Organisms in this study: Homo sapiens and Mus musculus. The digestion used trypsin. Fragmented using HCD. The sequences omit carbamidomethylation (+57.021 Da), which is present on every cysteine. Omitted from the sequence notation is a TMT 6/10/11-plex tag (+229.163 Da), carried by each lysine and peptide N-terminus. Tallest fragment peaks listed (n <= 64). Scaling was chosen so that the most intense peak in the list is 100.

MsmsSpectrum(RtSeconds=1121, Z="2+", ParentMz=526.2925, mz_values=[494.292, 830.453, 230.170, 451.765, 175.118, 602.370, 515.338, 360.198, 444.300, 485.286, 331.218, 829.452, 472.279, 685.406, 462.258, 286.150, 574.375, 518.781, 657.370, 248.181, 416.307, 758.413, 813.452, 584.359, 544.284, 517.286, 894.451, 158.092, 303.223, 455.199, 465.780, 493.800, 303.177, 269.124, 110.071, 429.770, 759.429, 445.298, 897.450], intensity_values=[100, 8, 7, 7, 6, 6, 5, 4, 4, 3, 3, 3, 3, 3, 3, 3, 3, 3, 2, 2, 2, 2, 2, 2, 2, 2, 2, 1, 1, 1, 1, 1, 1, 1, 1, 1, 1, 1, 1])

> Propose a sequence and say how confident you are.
{"TLASM[Oxidation]QR": "99%"}

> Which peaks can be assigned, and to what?
158.092  y1-NH3
175.118  y1
230.170  intact tag
269.124  y4++
286.150  y2-NH3
303.177  y2
303.223  a1
331.218  b1
416.307  a2
444.300  b2
494.292  precursor-CH4SO++
515.338  b3
517.286  precursor-H2O++
544.284  y5-CH4SO
574.375  a4
584.359  b4-H2O
602.370  b4
657.370  y6-CH4SO
685.406  b5-CH4SO

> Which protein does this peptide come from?
Integrator complex subunit 2 (Ints2, Q80UK8, Mus musculus), residues 661 to 667.

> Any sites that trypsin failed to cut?
None.